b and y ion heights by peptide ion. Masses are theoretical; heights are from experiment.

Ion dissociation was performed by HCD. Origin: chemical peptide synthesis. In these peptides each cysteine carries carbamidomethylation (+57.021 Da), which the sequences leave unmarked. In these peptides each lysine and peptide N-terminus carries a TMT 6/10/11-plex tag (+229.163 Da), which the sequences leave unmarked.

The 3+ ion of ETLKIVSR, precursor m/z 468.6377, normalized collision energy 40
175.119	56	y1
262.151	9	y2
359.213	16	b1
361.219	8	y3
416.284	4	y5^2
460.260	21	b2
465.805	100	b4^2
472.826	6	y6^2
474.303	11	y4
522.347	42	b5^2
523.350	27	y7^2
571.881	15	b6^2
573.345	14	b3
831.561	2	y5
944.645	1	y6
1045.693	3	y7

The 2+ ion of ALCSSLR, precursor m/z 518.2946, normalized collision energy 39
175.119	100	y1
288.203	3	y2
301.207	34	b1
375.235	3	y3
414.291	23	b2
462.267	4	y4
574.322	7	b3
622.298	5	y5
661.354	10	b4
735.382	7	y6
748.386	16	b5
861.470	8	b6

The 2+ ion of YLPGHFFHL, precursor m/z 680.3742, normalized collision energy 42
269.161	54	y2
393.234	63	b1
399.229	40	b5^2
416.229	5	y3
472.763	5	b6^2
506.318	76	b2
546.297	1	b7^2
563.298	2	y4
603.370	4	b3
660.392	100	b4
797.451	24	b5
854.431	2	y7
944.519	6	b6
1091.588	1	b7

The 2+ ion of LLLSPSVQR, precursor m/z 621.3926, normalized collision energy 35
175.119	80	y1
303.178	7	y2
343.254	100	b1
402.246	4	y3
456.338	67	b2
489.278	2	y4
569.422	50	b3
586.331	27	y5
656.454	58	b4
673.363	35	y6
786.447	33	y7
840.539	22	b6
899.531	44	y8
939.608	12	b7
1067.666	10	b8

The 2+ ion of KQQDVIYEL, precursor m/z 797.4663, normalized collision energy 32
261.145	2	y2
424.208	3	y3
479.790	100	b4^2
529.324	81	b5^2
585.866	96	b6^2
587.428	3	b1
667.398	43	b7^2
715.487	1	b2
731.919	43	b8^2
958.572	6	b4
1057.641	6	b5
1170.725	6	b6
1333.788	1	b7

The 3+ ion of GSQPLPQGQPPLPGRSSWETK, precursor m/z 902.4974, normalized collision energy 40
287.192	14	b1
374.224	31	b2
376.276	22	y1
477.323	20	y2
502.282	100	b3
599.335	21	b4
606.366	7	y3
638.846	7	y9^2
695.388	3	y10^2
712.419	63	b5
743.914	4	y11^2
792.445	29	y4
809.472	1	b6
870.491	3	b15^2
879.477	6	y5
884.981	4	y14^2
937.530	7	b7
966.509	10	y6
994.552	9	b8
997.536	18	y16^2
1115.084	2	b19^2
1122.610	18	y7
1276.685	15	y9
1389.769	2	y10
1486.822	4	y11
1583.874	12	y12

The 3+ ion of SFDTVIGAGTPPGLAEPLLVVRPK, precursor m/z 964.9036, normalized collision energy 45
317.202	20	b1
376.276	6	y1
464.271	10	b2
473.328	48	y2
575.897	11	y8^2
579.298	100	b3
629.430	4	y3
640.419	2	y9^2
680.345	96	b4
728.498	4	y4
779.414	89	b5
809.516	6	y13^2
827.566	8	y5
858.043	4	y14^2
892.498	26	b6
940.651	9	y6
949.519	27	b7
1020.556	11	b8
1053.735	5	y7
1077.578	13	b9
1150.787	69	y8
1178.625	4	b10
1279.830	12	y9
1350.867	16	y10
1463.951	5	y11
1520.973	9	y12
1618.025	19	y13
1715.078	8	y14